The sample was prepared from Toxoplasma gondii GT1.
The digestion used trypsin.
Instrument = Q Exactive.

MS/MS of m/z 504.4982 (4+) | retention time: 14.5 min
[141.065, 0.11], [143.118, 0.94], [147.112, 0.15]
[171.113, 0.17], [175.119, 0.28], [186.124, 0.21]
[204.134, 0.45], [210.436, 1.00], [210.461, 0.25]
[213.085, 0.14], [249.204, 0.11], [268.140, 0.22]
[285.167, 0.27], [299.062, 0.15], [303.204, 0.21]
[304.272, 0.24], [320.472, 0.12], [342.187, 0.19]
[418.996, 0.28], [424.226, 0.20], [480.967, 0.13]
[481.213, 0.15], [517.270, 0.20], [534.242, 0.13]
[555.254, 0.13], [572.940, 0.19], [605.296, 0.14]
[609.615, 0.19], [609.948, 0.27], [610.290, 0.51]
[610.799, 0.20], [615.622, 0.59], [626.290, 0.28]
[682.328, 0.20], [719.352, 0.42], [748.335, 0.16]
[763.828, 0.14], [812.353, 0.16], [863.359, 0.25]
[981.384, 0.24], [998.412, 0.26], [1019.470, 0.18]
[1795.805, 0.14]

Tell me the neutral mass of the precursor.
Result 2013.964 Da; calc: (m/z − 1.00728) × 4.

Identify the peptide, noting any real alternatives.
AVQRPEDGEGEKGETEVGK (very high)

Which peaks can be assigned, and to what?
y1 at 147.112; y2 at 204.134; y3 at 303.204; y7 at 719.352; y8^2 at 424.226; y12^2 at 610.290; y16^3 at 572.940; y17^3 at 615.622; b2 at 171.113; y2-H2O at 186.124; a2 at 143.118

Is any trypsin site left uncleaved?
Cleavage was missed after K12, for a total of 1.

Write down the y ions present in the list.
y1, y2, y3, y7, y8, y12, y16 and y17.